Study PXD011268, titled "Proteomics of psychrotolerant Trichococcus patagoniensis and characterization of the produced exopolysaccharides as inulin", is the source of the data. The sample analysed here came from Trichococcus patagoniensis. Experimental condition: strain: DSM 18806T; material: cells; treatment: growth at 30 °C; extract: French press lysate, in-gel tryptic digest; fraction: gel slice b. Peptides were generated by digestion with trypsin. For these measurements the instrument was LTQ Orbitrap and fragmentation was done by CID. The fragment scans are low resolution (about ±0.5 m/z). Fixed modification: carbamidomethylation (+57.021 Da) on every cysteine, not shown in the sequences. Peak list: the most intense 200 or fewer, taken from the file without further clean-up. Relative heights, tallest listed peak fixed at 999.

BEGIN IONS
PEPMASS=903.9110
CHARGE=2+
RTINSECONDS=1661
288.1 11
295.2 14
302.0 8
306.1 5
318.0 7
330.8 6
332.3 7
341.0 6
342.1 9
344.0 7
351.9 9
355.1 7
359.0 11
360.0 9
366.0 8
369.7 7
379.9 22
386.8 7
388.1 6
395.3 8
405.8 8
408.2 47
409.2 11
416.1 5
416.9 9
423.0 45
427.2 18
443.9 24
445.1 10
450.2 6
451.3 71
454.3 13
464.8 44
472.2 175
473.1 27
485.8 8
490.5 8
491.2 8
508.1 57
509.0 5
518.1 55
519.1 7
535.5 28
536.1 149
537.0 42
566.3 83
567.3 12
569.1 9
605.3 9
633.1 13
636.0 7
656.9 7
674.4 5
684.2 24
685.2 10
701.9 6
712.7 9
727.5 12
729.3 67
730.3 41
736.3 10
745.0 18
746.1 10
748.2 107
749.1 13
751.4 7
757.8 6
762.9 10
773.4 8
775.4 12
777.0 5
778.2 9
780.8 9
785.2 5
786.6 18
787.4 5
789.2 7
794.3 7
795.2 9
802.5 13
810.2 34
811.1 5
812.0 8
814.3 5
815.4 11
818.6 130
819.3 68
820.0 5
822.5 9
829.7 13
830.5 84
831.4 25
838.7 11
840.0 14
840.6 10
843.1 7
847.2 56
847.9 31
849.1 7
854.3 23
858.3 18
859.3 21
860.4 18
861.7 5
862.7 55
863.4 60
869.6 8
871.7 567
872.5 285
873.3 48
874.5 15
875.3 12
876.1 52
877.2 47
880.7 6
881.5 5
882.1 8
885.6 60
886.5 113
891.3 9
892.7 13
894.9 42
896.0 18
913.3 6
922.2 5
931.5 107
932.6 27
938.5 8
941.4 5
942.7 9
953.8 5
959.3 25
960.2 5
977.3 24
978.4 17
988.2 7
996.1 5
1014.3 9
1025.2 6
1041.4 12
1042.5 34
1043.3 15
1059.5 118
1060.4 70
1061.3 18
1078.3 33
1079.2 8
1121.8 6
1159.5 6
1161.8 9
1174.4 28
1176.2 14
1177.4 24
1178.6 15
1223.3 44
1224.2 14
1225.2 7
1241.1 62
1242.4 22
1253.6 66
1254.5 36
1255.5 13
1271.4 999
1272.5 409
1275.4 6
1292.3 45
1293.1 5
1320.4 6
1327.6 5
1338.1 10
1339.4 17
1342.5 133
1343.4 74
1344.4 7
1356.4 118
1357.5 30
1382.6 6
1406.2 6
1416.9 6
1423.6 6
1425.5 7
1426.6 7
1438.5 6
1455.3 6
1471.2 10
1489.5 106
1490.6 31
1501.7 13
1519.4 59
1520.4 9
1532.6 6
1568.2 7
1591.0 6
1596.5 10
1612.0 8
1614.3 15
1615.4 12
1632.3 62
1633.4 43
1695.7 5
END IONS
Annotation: 451.3 [y3], 566.3 [y4], 729.3 [y5], 830.5 [y6], 931.5 [y7], 1059.5 [y8], 1174.4 [y9], 1271.4 [y10], 1342.5 [y11], 1489.5 [y12], 818.6 [y13²⁺], 536.1 [b5], 748.2 [b7], 876.1 [b8], 977.3 [b9], 1078.3 [b10], 1356.4 [b12], 1519.4 [b13], 1042.5 [y8-NH3], 1253.6 [y10-H2O], 518.1 [b5-H2O], 859.3 [b8-NH3], 959.3 [b9-H2O], 1223.3 [b11-H2O], 508.1 [a5], 894.9 [parent-H2O²⁺], 519.1 [b5-H2O iso1], 537.0 [b5 iso1], 567.3 [y4 iso1], 749.1 [b7 iso1], 831.4 [y6 iso1], 932.6 [y7 iso1], 960.2 [b9-H2O iso1], 978.4 [b9 iso1], 1043.3 [y8-NH3 iso1], 1079.2 [b10 iso1], 1224.2 [b11-H2O iso1], 1272.5 [y10 iso1], 1343.4 [y11 iso1], 1357.5 [b12 iso1], 1490.6 [y12 iso1], 1520.4 [b13 iso1]
Hits:
1. IGM[+15.9949]M[+15.9949]APDQTTYDYLR, 0.99
Molecular formula: C77H119N19O27S2; Calculated monoisotopic mass: 1805.7964 Da; Mass error: +6.1 ppm; Share of listed intensity explained: 51%; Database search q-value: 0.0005; Species: Trichococcus patagoniensis; Residues the ladder does not order: I1-G2, L14-R15